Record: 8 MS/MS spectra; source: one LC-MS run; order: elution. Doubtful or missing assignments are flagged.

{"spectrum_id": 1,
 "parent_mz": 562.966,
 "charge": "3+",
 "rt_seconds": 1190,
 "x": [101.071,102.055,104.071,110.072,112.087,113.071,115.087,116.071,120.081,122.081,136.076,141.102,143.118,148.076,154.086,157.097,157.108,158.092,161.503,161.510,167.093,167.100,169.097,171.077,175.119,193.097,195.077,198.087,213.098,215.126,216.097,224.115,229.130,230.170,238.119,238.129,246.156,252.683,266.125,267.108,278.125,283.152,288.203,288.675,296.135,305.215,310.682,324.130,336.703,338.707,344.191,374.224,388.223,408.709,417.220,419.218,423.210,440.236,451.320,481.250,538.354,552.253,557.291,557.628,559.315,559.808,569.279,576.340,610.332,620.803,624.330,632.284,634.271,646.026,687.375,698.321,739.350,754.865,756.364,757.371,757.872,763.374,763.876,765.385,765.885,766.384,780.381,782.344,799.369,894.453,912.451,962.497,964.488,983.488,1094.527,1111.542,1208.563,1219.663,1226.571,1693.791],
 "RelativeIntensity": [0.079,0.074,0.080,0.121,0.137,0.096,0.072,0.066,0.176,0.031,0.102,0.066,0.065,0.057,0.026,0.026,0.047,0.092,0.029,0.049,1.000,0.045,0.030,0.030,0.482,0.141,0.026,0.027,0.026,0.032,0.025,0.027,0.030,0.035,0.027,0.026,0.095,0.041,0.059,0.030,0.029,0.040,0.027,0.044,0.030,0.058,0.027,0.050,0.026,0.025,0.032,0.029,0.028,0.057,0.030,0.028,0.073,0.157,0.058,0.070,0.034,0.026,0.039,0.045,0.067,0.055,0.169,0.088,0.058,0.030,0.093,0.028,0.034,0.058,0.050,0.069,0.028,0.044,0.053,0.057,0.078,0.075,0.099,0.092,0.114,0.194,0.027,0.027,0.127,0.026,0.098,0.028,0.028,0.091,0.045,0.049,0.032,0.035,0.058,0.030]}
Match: [TMTpro]-RDQALTEEH[Carbamidomethyl]AR (0.90)
Theoretical neutral mass: 1685.8770 Da
Assignments:
  101.071 imm Q
  102.055 imm E
  110.072 imm H
  112.087 imm R-NH3
  157.108 y1-H2O
  158.092 y1-NH3
  175.119 y1
  229.130 y2-NH3
  246.156 y2
  288.675 b2(2+)
  305.215 tag ion
  344.191 b3-NH3(2+)
  388.223 b4(2+)
  423.210 y3-NH3
  440.236 y3
  552.253 y4-NH3
  557.291 p-NH3(3+)
  557.628 p-NH3(3+)+i
  559.315 b2-NH3
  559.808 b7(2+)
  569.279 y4
  576.340 b2
  624.330 b8(2+)
  687.375 b3-NH3
  698.321 y5
  782.344 y6-NH3
  799.369 y6
  912.451 y7
  983.488 y8
  1094.527 y9-NH3
  1111.542 y9
  1208.563 y10-H2O
  1226.571 y10

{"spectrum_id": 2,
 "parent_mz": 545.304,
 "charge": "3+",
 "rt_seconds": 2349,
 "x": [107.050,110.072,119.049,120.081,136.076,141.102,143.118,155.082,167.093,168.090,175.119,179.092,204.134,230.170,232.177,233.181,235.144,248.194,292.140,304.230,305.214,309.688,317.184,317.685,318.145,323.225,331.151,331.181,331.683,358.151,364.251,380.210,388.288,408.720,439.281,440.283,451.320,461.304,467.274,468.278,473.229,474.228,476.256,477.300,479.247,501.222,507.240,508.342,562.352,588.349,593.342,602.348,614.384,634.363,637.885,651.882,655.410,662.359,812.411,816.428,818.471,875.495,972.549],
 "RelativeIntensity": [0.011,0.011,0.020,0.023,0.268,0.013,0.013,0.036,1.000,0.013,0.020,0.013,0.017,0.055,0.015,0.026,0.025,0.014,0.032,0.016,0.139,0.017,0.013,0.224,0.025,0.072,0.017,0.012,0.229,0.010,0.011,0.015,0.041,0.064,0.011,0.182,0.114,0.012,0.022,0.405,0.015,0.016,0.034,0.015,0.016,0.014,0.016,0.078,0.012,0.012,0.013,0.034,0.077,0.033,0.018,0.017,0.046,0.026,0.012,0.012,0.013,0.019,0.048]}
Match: [TMTpro]-YH[Carbamidomethyl]PGYFGK[TMTpro] (0.90)
Theoretical neutral mass: 1632.8910 Da
Assignments:
  110.072 imm H
  120.081 imm F
  136.076 imm Y
  155.082 internal PG
  292.140 internal H[Carbamidomethyl]P
  305.214 tag ion
  318.145 internal PGY
  331.683 b2(2+)
  380.210 b3(2+)
  408.720 b4(2+)
  440.283 a1
  451.320 y1
  468.278 b1
  508.342 y2
  634.363 a2
  655.410 y3
  662.359 b2
  816.428 b4
  818.471 y4
  875.495 y5
  972.549 y6

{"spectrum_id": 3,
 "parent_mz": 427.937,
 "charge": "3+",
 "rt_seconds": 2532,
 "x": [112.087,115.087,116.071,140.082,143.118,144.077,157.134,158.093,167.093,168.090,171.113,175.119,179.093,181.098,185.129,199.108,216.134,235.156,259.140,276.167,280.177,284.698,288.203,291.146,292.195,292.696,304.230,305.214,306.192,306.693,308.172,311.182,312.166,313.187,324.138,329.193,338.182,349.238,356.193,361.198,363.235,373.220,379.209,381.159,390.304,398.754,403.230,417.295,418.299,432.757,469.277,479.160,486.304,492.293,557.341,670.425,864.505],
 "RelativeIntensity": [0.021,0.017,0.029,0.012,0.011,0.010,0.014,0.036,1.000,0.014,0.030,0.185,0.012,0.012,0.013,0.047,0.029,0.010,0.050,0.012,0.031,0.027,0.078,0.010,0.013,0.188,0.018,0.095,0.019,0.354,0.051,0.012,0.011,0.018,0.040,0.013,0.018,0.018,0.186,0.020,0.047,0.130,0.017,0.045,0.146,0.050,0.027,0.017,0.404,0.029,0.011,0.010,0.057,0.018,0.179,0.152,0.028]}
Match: [TMTpro]-LH[Carbamidomethyl]LAIPTR (0.90)
Theoretical neutral mass: 1280.7889 Da
Assignments:
  112.087 imm R-NH3
  157.134 internal LA-CO
  158.093 y1-NH3
  171.113 internal PT-CO
  175.119 y1
  181.098 internal PT-H2O
  185.129 internal LA
  199.108 internal PT
  259.140 y2-NH3
  276.167 y2
  280.177 internal H[Carbamidomethyl]L-CO
  305.214 tag ion
  306.693 b2(2+)
  308.172 internal H[Carbamidomethyl]L
  356.193 y3-NH3
  363.235 b3(2+)
  373.220 y3
  379.209 internal H[Carbamidomethyl]LA
  390.304 a1
  398.754 b4(2+)
  418.299 b1
  432.757 y7(2+)
  469.277 y4-NH3
  486.304 y4
  492.293 internal H[Carbamidomethyl]LAI
  557.341 y5
  670.425 y6
  864.505 y7

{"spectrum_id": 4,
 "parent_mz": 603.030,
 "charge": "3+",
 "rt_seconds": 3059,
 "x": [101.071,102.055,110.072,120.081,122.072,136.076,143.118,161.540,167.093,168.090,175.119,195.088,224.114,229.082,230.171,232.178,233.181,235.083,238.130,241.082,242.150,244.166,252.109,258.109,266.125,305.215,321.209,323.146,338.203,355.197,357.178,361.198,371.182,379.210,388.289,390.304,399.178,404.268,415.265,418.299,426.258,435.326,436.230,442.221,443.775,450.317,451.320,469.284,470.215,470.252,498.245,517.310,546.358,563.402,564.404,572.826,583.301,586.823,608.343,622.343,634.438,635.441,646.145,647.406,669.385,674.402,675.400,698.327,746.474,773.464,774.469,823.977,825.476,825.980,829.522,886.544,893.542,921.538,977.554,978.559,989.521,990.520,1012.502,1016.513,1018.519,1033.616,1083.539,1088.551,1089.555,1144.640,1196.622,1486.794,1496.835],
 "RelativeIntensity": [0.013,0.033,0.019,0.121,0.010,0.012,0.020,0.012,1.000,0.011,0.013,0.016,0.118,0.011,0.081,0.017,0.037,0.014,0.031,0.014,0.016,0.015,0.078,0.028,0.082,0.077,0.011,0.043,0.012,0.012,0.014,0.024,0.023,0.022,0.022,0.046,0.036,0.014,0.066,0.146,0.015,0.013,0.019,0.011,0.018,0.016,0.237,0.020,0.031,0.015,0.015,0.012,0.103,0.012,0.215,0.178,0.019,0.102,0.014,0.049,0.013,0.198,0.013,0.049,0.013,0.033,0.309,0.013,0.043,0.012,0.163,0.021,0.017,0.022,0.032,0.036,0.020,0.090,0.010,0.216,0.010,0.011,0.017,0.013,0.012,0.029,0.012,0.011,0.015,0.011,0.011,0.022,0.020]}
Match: [TMTpro]-LQEVFGH[Carbamidomethyl]AIK[TMTpro] (0.90)
Theoretical neutral mass: 1806.0649 Da
Assignments:
  101.071 imm Q
  102.055 imm E
  110.072 imm H
  120.081 imm F
  224.114 internal GH[Carbamidomethyl]-CO
  238.130 internal H[Carbamidomethyl]A-CO
  252.109 internal GH[Carbamidomethyl]
  258.109 internal QE
  266.125 internal H[Carbamidomethyl]A
  305.215 tag ion
  323.146 internal GH[Carbamidomethyl]A
  357.178 internal QEV
  379.210 internal H[Carbamidomethyl]AI
  390.304 a1
  399.178 internal FGH[Carbamidomethyl]
  415.265 y4(2+)
  418.299 b1
  436.230 internal GH[Carbamidomethyl]AI
  443.775 y5(2+)
  451.320 y1
  470.215 internal FGH[Carbamidomethyl]A
  498.245 internal VFGH[Carbamidomethyl]
  517.310 y6(2+)
  546.358 b2
  564.404 y2
  586.823 b7(2+)
  622.343 b8(2+)
  635.441 y3
  647.406 a3
  675.400 b3
  746.474 a4
  774.469 b4
  829.522 y4
  886.544 y5
  893.542 a5
  921.538 b5
  978.559 b6
  1033.616 y6

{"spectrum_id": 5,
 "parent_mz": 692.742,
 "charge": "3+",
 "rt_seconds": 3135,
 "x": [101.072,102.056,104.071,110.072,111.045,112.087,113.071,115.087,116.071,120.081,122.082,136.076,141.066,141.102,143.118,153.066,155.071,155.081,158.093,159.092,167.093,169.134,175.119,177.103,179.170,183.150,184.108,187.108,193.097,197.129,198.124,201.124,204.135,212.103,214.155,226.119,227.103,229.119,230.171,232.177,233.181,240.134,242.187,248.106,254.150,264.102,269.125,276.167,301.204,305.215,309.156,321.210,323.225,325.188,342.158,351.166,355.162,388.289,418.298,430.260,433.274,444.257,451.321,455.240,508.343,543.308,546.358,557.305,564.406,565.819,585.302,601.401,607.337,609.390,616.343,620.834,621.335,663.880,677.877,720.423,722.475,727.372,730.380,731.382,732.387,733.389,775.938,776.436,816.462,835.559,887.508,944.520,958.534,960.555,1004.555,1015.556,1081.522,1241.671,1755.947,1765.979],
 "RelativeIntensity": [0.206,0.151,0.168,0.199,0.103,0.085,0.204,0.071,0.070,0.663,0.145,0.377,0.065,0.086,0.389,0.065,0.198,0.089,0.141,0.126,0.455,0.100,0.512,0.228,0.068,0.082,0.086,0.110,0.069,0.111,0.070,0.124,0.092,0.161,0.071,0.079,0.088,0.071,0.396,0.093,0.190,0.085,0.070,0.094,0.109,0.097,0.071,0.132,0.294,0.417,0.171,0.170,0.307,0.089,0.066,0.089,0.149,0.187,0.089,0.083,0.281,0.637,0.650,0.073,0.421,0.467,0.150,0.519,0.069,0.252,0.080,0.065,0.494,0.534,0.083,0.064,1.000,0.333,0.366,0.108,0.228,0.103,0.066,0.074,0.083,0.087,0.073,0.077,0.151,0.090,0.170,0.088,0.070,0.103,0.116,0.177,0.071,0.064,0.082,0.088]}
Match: [TMTpro]-QLFH[Carbamidomethyl]PEQLITGK[TMTpro] (0.55) or [TMTpro]-QIFH[Carbamidomethyl]PEQLITGK[TMTpro] (0.15)
These differ only by I and L, which have the same mass.
Assignments, assuming the first:
  101.072 imm Q
  102.056 imm E
  110.072 imm H
  120.081 imm F
  305.215 tag ion
  355.162 internal PEQ
  433.274 b1
  444.257 b4(2+)
  451.321 y1
  455.240 internal LFH[Carbamidomethyl]
  508.343 y2
  546.358 b2
  557.305 b6(2+)
  609.390 y3
  621.335 b7(2+)
  677.877 b8(2+)
  722.475 y4
  775.938 b10-H2O(2+)
  776.436 b10-NH3(2+)
  835.559 y5
  887.508 b4
  1241.671 b7

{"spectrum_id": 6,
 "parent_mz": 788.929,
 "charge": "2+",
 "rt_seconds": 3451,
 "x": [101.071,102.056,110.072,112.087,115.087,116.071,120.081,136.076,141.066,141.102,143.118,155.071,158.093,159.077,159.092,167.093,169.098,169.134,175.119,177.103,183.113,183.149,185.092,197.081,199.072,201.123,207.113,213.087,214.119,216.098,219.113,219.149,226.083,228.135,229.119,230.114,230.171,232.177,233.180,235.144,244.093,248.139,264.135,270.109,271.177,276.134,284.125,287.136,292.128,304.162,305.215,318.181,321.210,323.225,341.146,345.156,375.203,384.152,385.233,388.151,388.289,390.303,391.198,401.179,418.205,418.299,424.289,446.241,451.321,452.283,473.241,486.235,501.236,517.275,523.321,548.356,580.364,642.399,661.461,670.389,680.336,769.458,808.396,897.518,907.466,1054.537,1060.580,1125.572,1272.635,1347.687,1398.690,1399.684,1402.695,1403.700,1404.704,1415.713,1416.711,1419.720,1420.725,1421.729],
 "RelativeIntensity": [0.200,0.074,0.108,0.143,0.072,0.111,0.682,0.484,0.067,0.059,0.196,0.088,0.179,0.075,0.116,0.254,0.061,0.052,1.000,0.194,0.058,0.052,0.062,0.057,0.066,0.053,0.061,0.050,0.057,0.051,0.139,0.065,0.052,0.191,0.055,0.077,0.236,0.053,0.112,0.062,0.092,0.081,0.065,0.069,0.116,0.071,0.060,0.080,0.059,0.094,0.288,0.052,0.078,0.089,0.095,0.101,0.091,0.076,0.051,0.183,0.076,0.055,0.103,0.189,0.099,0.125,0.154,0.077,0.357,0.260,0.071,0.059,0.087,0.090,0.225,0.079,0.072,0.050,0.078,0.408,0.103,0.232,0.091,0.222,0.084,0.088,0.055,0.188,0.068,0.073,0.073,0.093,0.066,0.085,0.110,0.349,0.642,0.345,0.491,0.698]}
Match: [TMTpro]-FAFVQYVNER (0.99)
Theoretical neutral mass: 1575.8370 Da
Assignments:
  101.071 imm Q
  102.056 imm E
  112.087 imm R-NH3
  120.081 imm F
  136.076 imm Y
  158.093 y1-NH3
  175.119 y1
  287.136 y2-NH3
  304.162 y2
  305.215 tag ion
  318.181 internal AFV
  375.203 internal FVQ
  391.198 internal VQY
  401.179 y3-NH3
  418.205 y3
  424.289 a1
  446.241 internal AFVQ
  452.283 b1
  517.275 y4
  523.321 b2
  642.399 a3
  670.389 b3
  680.336 y5
  769.458 b4
  808.396 y6
  897.518 b5
  907.466 y7
  1054.537 y8
  1060.580 b6
  1125.572 y9

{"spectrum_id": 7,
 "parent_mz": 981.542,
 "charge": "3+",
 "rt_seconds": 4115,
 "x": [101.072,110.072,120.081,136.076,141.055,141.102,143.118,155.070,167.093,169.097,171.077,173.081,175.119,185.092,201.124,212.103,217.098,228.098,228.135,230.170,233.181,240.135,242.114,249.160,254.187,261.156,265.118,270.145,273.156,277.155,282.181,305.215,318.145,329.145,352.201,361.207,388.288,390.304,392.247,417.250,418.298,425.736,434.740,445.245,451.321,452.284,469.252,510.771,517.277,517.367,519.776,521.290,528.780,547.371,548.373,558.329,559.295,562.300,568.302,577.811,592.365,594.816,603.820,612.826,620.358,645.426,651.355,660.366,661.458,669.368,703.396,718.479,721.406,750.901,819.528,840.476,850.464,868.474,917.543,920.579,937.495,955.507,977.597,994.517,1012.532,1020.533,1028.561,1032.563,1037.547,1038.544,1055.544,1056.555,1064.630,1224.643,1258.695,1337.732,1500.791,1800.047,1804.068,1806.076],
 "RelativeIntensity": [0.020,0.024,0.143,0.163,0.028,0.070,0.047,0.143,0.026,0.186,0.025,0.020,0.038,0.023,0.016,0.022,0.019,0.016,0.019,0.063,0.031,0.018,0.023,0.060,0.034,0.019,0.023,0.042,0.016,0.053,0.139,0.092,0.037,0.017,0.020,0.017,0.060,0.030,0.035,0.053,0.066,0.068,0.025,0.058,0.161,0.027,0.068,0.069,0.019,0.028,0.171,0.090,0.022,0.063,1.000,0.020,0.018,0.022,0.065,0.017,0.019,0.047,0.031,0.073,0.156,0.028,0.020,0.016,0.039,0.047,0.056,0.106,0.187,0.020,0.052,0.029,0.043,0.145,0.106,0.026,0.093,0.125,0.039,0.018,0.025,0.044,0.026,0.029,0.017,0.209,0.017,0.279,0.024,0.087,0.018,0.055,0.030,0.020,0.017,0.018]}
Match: [TMTpro]-SEVTFSTPALYIYTSGTTGLPK[TMTpro] picked at isotope +1 (0.99)
Theoretical neutral mass: 2940.5981 Da
Assignments:
  120.081 imm F
  136.076 imm Y
  141.102 internal PA-CO
  169.097 internal PA
  201.124 internal VT
  249.160 internal LY-CO
  265.118 internal YT
  270.145 internal TPA
  277.155 internal LY
  282.181 internal PAL
  305.215 tag ion
  392.247 b1
  445.245 internal PALY
  451.321 y1
  521.290 b2
  548.373 y2
  558.329 internal PALYI
  592.365 a3
  620.358 b3
  661.458 y3
  703.396 b4-H2O
  718.479 y4
  721.406 b4
  819.528 y5
  840.476 a5
  850.464 b5-H2O
  868.474 b5
  920.579 y6
  937.495 b6-H2O
  955.507 b6
  977.597 y7
  1028.561 y17-H2O(2+)
  1038.544 b7-H2O
  1056.555 b7
  1064.630 y8
  1224.643 b9
  1337.732 b10
  1500.791 b11

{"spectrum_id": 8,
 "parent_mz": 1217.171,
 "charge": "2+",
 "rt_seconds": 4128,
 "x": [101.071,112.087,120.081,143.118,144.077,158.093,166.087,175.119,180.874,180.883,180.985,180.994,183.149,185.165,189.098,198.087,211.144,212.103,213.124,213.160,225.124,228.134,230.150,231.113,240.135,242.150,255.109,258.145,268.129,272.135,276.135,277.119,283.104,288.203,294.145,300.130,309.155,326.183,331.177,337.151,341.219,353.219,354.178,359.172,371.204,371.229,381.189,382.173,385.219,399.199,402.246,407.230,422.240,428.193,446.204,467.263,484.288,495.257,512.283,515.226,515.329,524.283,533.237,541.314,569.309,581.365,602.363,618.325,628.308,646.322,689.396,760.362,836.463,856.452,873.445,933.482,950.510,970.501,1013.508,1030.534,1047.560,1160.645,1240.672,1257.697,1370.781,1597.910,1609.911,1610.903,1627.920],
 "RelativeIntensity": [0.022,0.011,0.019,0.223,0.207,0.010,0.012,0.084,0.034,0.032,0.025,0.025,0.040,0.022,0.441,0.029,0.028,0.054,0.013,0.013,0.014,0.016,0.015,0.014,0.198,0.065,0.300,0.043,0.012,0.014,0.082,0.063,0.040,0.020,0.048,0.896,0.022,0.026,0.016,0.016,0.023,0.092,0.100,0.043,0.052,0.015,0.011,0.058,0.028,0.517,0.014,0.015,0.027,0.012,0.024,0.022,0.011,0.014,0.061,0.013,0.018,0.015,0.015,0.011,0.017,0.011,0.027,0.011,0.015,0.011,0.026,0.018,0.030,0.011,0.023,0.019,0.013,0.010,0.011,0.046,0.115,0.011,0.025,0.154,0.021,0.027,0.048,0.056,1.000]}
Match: [TMTpro]-GEESRISLPLPNFSSLNLR (0.90)
Theoretical neutral mass: 2432.3348 Da
Assignments:
  112.087 imm R-NH3
  120.081 imm F
  158.093 y1-NH3
  175.119 y1
  288.203 y2
  385.219 y3-NH3
  402.246 y3
  515.329 y4
  524.283 y9(2+)
  602.363 y5
  689.396 y6
  836.463 y7
  933.482 y8-NH3
  950.510 y8
  1030.534 y9-NH3
  1047.560 y9
  1160.645 y10
  1240.672 y11-NH3
  1257.697 y11
  1370.781 y12

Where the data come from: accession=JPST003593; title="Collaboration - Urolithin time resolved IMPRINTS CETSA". The biological source of the sample is Homo sapiens. Conditions of this sample: strain: HEK293; material: cells; fraction: 18. The sample was digested using trypsin. How were the spectra acquired? On Q Exactive, using HCD.